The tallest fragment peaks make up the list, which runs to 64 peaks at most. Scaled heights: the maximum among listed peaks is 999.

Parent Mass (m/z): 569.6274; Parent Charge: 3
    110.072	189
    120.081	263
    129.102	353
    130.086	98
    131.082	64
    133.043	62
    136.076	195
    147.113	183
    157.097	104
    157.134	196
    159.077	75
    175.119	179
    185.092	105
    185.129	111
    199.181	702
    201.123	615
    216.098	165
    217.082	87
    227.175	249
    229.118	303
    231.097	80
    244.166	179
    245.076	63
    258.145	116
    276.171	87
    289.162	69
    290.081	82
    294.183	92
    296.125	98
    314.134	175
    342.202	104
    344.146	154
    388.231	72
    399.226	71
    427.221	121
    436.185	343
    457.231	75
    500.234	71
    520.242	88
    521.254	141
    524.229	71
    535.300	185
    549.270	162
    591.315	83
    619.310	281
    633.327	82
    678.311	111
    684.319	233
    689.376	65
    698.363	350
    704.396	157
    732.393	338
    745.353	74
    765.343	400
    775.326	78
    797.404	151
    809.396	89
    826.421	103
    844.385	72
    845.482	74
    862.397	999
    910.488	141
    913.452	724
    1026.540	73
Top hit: FKEDVILPSEIC(+57.02)EK (99%)
Modified residues: carbamidomethylation on C12
Formula: C76H123N17O25S
Matched intensity: 42%
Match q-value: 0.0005
Measured neutral mass: 1705.860 Da
Residues the ladder does not order: F1-K2, E3-D4, C12-E13
Interpreted peaks:
  147.113 y1 +K
  436.185 y3 +C(+57.02)E
  549.270 y4 +I
  678.311 y5 +E
  765.343 y6 +S
  862.397 y7 +P
  276.171 b2 +FK
  520.242 b4 +ED
  619.310 b5 +V
  732.393 b6 +I
  845.482 b7 +L
  129.102 y1-H2O
  130.086 y1-NH3
  258.145 y2-H2O
  844.385 y7-H2O
  591.315 a5
  704.396 a6
  296.125 internal PSE-H2O
  314.134 internal PSE
  344.146 internal EDV
  427.221 internal LPSE
  457.231 internal EDVI
  120.081 imm F
  133.043 imm C(cam)

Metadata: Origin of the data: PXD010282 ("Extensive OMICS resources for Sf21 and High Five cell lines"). Species listed for the study: Spodoptera frugiperda and Trichoplusia ni. The sample: strain: Sf21; material: cells; extract: tryptic peptides, high pH reversed-phase prefractionated; method: MaxQuant Andromeda peak list, HCD FTMS. The protein sample was treated with trypsin for digestion. Charge deconvolution was applied to those fragments whose charge was readable.